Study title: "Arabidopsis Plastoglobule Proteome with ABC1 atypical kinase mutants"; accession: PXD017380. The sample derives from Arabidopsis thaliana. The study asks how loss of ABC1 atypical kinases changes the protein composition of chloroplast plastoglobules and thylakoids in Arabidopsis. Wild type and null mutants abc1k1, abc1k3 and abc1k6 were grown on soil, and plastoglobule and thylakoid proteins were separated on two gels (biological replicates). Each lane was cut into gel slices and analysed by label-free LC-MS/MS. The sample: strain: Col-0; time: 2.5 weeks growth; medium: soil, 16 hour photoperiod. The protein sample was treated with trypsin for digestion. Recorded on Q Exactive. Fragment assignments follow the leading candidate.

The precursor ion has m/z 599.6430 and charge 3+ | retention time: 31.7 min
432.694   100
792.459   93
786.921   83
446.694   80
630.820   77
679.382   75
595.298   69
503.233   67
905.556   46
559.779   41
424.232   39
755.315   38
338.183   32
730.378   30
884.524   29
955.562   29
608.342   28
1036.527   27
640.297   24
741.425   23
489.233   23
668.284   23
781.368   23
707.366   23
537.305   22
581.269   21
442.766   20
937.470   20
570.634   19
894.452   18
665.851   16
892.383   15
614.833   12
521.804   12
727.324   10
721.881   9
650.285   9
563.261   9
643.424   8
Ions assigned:
mz,ion
537.31,y4
608.34,y5 +A
679.38,y6 +A
792.46,y7 +L
905.56,y8 +L
521.80,y9^2 +H
665.85,y11^2 +NC[Propionamide]
730.38,y12^2 +E
786.92,y13^2 +L
570.63,y14^3 +H
338.18,b3 +SHL
581.27,b5 +EN
755.32,b6 +C[Propionamide]
892.38,b7 +H
446.69,b7^2
503.23,b8^2 +L
559.78,b9^2 +L
595.30,b10^2 +A
630.82,b11^2 +A
563.26,b5-18
727.32,a6
Candidate sequences: {"SHLENC[Propionamide]HLLAAINYK": "highly likely"}
Elemental formula: C79H125N23O23S
Precursor error: +1.8 ppm
Share of listed intensity explained: 66%
Observed mass: 1795.907 Da
Residues whose order the peaks leave open: I12-K15